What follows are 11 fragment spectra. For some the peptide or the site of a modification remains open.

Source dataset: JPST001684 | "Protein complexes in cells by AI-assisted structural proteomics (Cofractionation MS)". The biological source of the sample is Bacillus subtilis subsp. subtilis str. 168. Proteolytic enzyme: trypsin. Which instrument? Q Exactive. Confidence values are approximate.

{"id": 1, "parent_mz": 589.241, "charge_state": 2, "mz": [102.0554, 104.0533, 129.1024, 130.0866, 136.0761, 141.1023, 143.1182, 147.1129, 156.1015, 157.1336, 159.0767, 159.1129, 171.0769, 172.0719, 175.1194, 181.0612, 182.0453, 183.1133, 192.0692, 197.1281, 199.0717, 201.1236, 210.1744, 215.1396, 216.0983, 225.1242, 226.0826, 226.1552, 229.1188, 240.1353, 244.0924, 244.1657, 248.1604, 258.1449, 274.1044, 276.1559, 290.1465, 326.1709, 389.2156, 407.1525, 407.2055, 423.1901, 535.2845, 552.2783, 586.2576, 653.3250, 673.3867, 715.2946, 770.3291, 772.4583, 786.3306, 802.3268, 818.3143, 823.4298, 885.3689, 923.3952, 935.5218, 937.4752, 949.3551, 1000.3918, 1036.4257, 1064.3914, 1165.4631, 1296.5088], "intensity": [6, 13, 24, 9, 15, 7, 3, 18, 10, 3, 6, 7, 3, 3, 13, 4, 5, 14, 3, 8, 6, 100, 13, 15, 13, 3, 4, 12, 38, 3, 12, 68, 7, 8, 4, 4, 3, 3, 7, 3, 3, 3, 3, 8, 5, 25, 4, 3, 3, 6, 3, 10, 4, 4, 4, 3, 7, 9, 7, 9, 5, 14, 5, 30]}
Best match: IDM(+15.99)SEYM(+15.99)EK
Estimated confidence: medium, 65%
Next best: LDM(+15.99)SEYM(+15.99)EK (very low, 35%)
Mass alone cannot separate the I and L versions.
Ion assignments for the leading candidate: immonium E at 102.0554 | immonium M at 104.0533 | y1-H2O+ at 129.1024 | y1-NH3+ at 130.0866 | immonium Y at 136.0761 | y1+ at 147.1129 | a2+ at 201.1236 | b2+ at 229.1188 | y2-H2O+ at 258.1449 | y2+ at 276.1559 | y3+ at 423.1901 | y4+ at 586.2576 | y5+ at 715.2946 | y6+ at 802.3268 | y7-CH4SO+ at 885.3689 | y7+ at 949.3551 | y8-CH4SO+ at 1000.3918 | y8+ at 1064.3914

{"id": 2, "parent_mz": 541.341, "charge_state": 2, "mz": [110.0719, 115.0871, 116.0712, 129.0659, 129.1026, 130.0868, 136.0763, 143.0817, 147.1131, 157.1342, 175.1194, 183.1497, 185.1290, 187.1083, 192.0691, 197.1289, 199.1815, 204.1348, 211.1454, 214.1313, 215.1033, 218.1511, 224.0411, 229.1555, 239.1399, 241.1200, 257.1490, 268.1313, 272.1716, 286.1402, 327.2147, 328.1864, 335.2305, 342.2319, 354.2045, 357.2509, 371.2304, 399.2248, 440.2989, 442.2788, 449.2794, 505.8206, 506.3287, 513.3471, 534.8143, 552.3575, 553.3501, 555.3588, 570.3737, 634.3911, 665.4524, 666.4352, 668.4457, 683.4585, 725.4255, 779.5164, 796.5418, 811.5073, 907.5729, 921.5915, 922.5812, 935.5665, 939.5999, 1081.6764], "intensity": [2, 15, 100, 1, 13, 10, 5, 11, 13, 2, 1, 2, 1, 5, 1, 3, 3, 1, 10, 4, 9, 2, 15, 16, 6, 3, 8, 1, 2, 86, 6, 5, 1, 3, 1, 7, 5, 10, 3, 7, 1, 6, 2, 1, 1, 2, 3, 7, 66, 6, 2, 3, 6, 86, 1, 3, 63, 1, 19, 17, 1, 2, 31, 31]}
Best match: (+42.01)-LDKIGIPKR
Estimated confidence: fairly high, 95%
Modifications: acetylation on the N-terminus; Chemical formula: C49H88N14O13
Ion assignments: y1+ at 175.1194 | y6++ at 342.2319 | a3+ at 371.2304 | b3+ at 399.2248 | y4+ at 513.3471 | y5-NH3+ at 553.3501 | y5+ at 570.3737 | y6-NH3+ at 666.4352 | y6+ at 683.4585 | precursor+ at 1081.6764

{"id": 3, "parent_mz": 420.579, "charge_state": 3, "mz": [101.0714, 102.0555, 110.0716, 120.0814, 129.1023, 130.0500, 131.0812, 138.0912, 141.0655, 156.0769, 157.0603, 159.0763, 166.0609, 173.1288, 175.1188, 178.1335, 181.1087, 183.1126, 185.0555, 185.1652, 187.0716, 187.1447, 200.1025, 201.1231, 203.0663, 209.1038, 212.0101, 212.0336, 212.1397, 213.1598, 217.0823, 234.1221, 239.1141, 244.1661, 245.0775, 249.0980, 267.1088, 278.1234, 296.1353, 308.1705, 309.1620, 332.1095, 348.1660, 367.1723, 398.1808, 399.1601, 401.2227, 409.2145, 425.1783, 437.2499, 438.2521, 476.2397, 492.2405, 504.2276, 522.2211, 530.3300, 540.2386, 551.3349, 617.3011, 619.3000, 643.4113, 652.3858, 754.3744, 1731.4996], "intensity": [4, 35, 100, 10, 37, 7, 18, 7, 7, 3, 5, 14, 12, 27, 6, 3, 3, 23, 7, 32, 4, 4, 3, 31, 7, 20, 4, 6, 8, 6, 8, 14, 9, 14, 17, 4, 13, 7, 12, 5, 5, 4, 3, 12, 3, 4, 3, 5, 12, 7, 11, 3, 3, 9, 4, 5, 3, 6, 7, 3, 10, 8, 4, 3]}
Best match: HSAAHLLAQAIK
Estimated confidence: high, 98%
Modifications: none; Chemical formula: C56H94N18O15
Ion assignments: immonium Q at 101.0714 | immonium H at 110.0716 | y1-H2O+ at 129.1023 | b3-H2O+ at 278.1234 | b3+ at 296.1353 | b6++ at 309.1620 | b4+ at 367.1723 | b8++ at 401.2227 | a5+ at 476.2397 | b5+ at 504.2276 | y5+ at 530.3300 | y6+ at 643.4113

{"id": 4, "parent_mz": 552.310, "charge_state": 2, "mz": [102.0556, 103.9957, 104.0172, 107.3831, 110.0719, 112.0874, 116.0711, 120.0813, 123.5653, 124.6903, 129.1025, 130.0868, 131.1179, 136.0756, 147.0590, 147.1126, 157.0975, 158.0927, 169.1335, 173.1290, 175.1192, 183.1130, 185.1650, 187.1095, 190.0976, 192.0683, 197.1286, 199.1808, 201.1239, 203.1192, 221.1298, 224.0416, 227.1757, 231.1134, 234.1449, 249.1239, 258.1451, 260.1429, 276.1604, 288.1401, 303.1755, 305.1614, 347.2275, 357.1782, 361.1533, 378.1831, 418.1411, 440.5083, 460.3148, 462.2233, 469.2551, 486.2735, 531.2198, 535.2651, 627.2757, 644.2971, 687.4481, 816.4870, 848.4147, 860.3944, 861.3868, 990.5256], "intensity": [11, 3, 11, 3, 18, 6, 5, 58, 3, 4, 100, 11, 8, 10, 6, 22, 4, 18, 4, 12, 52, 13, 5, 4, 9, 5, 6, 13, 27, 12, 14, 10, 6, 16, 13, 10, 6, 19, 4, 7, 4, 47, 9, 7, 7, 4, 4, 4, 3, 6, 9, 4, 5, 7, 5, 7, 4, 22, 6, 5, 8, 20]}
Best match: IC[+71.0371]ENLLLSK
Estimated confidence: fairly high, 90%
Ion assignments: immonium E at 102.0556 | y1-H2O+ at 129.1025 | y1-NH3+ at 130.0868 | y1+ at 147.1126 | y2+ at 234.1449 | a2+ at 260.1429 | b2+ at 288.1401 | y3+ at 347.2275 | y4+ at 460.3148 | b4+ at 531.2198 | b5-NH3+ at 627.2757 | b5+ at 644.2971 | y6+ at 687.4481 | y7+ at 816.4870 | y8+ at 990.5256

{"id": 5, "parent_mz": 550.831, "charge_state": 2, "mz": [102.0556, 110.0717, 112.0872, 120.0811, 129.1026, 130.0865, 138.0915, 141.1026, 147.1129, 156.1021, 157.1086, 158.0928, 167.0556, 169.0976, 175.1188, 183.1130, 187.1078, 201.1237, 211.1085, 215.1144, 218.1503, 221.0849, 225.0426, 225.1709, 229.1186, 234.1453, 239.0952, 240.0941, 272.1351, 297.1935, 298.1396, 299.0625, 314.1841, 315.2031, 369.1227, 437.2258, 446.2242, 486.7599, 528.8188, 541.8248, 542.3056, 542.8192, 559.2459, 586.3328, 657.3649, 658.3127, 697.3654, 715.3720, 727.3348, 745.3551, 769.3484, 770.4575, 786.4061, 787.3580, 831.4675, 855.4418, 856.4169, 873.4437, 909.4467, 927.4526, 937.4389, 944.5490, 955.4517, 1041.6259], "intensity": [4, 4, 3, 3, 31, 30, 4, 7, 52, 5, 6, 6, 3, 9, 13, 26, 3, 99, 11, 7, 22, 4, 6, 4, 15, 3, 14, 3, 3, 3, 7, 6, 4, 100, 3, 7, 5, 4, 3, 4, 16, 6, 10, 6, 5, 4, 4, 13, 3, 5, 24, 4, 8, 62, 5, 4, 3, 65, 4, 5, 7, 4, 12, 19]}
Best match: RITSQAIVGR
Estimated confidence: fairly high, 90%
Modifications: none; Chemical formula: C46H85N17O14
Ion assignments: immonium R-NH3 at 112.0872 | y1-H2O+ at 157.1086 | y1-NH3+ at 158.0928 | y1+ at 175.1188 | y2-NH3+ at 215.1144 | y3-NH3+ at 314.1841 | precursor-H2O++ at 541.8248 | b5+ at 586.3328 | b6+ at 657.3649 | b7+ at 770.4575 | y8+ at 831.4675 | y9+ at 944.5490

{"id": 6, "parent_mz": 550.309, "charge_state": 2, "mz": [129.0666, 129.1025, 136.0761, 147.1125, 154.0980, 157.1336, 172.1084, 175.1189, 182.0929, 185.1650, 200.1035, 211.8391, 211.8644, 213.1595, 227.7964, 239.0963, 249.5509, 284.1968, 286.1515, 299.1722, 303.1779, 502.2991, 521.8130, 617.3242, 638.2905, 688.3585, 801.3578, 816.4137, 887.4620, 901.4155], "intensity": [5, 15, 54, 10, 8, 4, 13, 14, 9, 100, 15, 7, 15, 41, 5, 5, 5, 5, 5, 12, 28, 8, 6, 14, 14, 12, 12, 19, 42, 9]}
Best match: VLAEAIAEGAR
Estimated confidence: fairly high, 90%
Modifications: none; Chemical formula: C47H82N14O16
Ion assignments: internal GA at 129.0666 | y1+ at 175.1189 | a2+ at 185.1650 | b2+ at 213.1595 | b3+ at 284.1968 | y3-NH3+ at 286.1515 | y3+ at 303.1779 | y8+ at 816.4137 | y9+ at 887.4620

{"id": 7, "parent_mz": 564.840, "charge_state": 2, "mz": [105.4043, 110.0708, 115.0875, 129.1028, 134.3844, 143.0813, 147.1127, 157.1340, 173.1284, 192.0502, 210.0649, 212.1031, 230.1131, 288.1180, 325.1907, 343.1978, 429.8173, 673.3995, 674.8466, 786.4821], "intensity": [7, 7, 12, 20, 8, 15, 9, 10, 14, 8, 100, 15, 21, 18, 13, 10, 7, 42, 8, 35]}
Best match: AASLIGGANVKK
Estimated confidence: fairly high, 90%
Modifications: none; Chemical formula: C49H89N15O15
Ion assignments: a2+ at 115.0875 | y1-H2O+ at 129.1028 | b2+ at 143.0813 | y1+ at 147.1127 | b3-H2O+ at 212.1031 | b3+ at 230.1131 | b4-H2O+ at 325.1907 | b4+ at 343.1978 | y7+ at 673.3995 | y8+ at 786.4821

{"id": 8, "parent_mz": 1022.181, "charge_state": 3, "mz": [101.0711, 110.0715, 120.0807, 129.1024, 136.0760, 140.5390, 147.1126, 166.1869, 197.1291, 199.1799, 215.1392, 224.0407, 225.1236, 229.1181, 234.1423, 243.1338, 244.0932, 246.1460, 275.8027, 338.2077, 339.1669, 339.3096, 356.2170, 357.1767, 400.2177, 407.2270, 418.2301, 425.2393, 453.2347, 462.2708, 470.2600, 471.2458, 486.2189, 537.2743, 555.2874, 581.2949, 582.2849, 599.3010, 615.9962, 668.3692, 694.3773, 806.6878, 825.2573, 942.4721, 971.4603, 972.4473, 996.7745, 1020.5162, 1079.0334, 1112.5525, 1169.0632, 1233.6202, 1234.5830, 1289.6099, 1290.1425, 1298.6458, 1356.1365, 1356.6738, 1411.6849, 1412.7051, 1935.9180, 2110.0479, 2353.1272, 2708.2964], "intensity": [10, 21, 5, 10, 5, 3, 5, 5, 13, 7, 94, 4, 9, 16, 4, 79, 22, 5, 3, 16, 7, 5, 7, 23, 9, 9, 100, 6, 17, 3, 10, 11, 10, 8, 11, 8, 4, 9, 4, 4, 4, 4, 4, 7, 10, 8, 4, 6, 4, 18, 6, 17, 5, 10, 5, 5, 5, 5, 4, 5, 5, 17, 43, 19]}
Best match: ELLDQLENAGVEIRGDELVC[+71.0371]ELHPSSK
Estimated confidence: fairly high, 90%
Ion assignments: immonium Q at 101.0711 | immonium H at 110.0715 | y1-H2O+ at 129.1024 | y1+ at 147.1126 | a2+ at 215.1392 | b2-H2O+ at 225.1236 | internal LD at 229.1181 | y2+ at 234.1423 | b2+ at 243.1338 | internal DQ at 244.0932 | b3-H2O+ at 338.2077 | b3+ at 356.2170 | internal LDQ at 357.1767 | y4-H2O+ at 400.2177 | y4+ at 418.2301 | b4-H2O+ at 453.2347 | internal LLDQ at 470.2600 | b4+ at 471.2458 | internal DQLE at 486.2189 | y5-H2O+ at 537.2743 | y5+ at 555.2874 | b5-H2O+ at 581.2949 | b5-NH3+ at 582.2849 | b5+ at 599.3010 | y6+ at 668.3692 | b6-H2O+ at 694.3773 | y8+ at 971.4603 | y20++ at 1112.5525 | y22++ at 1233.6202 | y25++ at 1411.6849 | y19+ at 2110.0479 | y21+ at 2353.1272

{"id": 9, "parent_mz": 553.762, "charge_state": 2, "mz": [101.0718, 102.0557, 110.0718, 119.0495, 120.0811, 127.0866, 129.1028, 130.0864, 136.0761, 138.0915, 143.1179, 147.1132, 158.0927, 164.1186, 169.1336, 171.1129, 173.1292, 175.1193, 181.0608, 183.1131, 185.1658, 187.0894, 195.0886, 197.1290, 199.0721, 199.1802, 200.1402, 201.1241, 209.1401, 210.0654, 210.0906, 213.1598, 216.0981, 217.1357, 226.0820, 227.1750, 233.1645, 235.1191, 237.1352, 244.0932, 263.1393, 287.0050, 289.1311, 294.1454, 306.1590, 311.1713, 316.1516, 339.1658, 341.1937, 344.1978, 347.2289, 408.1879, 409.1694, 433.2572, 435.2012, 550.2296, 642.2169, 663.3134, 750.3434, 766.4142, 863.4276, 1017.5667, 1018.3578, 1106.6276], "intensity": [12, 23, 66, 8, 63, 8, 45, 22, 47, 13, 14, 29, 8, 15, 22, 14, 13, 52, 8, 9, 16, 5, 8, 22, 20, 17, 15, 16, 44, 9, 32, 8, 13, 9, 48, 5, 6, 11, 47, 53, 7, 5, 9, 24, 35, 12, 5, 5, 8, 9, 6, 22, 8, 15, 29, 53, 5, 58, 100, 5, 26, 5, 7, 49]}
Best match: ENLSLDEMR
Estimated confidence: high, 99%
Modifications: none; Chemical formula: C44H75N13O18S
Ion assignments: a1+ at 102.0557 | y1-NH3+ at 158.0927 | y1+ at 175.1193 | a2+ at 216.0981 | b2-H2O+ at 226.0820 | b2+ at 244.0932 | y2-NH3+ at 289.1311 | y2+ at 306.1590 | internal SLD at 316.1516 | b3-H2O+ at 339.1658 | y3+ at 435.2012 | y4+ at 550.2296 | y5+ at 663.3134 | y6+ at 750.3434 | y7+ at 863.4276

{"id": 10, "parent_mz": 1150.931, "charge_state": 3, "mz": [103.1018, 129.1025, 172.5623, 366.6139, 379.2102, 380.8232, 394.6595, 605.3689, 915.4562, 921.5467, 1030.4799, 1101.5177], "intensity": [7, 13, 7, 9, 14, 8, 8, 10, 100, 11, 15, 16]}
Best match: QLHLLTSKPILYVANVSEDEVADPSGNENVAK
Estimated confidence: low, 60%
Next best: none of these (low, 40%)
Ion assignments: y1-H2O+ at 129.1025 | b3+ at 379.2102 | b5+ at 605.3689 | y9+ at 915.4562 | b8+ at 921.5467 | y10+ at 1030.4799 | y11+ at 1101.5177

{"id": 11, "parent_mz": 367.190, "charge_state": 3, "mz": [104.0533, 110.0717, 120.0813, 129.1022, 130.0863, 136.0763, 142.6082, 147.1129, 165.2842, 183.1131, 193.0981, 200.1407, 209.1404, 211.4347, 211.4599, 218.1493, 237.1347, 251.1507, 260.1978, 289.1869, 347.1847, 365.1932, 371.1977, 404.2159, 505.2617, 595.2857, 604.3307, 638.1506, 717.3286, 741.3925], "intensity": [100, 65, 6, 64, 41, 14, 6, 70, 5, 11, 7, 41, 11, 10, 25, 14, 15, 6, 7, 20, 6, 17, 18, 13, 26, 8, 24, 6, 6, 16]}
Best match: MNIHVTDAAK
Estimated confidence: high, 99%
Modifications: none; Chemical formula: C46H78N14O15S
Ion assignments: immonium M at 104.0533 | immonium H at 110.0717 | y1-H2O+ at 129.1022 | y1-NH3+ at 130.0863 | y1+ at 147.1129 | y2-H2O+ at 200.1407 | internal HV-CO at 209.1404 | y2+ at 218.1493 | internal HV at 237.1347 | internal IH at 251.1507 | y3+ at 289.1869 | internal NIH at 365.1932 | y7++ at 371.1977 | y4+ at 404.2159 | y5+ at 505.2617 | y6+ at 604.3307 | y7+ at 741.3925